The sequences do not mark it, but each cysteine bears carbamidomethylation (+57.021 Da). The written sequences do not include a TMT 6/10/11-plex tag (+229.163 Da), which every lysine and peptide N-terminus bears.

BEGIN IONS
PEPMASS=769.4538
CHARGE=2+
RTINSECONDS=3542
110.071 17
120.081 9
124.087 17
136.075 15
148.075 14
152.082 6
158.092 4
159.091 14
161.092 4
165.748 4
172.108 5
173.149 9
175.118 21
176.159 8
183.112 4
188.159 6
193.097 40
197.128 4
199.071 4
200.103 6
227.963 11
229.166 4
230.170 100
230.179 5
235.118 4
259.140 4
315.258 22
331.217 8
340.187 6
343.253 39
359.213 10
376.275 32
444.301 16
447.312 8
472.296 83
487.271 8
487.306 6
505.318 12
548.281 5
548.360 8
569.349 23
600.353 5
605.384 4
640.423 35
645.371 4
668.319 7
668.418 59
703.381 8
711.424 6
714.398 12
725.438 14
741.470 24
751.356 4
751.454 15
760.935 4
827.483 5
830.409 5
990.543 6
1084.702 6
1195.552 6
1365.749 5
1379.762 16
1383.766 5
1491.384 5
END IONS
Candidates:
1. EQLNIYTAK	high, 90%
Molecular formula: C64[13C]8H118N14[15N]2O20
Mass error: +0.9 ppm
Cleavages seen: 8 of 8
Source protein: GH01188p (Dmel\CG5886, Q9VBL3)
Taxon: Drosophila melanogaster
Matched peaks:
* 136.075 = imm(Y)
* 230.170 = cleaved tag
* 331.217 = a1
* 359.213 = b1
* 376.275 = y1
* 447.312 = y2
* 487.271 = b2
* 548.360 = y3
* 600.353 = b3
* 711.424 = y4
* 714.398 = b4
* 760.935 = p-NH3++
* 827.483 = b5
* 990.543 = b6

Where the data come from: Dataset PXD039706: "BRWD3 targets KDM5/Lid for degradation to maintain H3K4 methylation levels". The sample was prepared from Drosophila melanogaster. Conditions of this sample: material: embryos; time: 18-24 h after egg laying; extract: anti-HA immunoprecipitation; mixed conditions: BRWD3-HA IP and Oregon-R control IP, 3 replicates each. Proteolysis was carried out with trypsin. MS2 spectra: HCD, acquired on Orbitrap Fusion.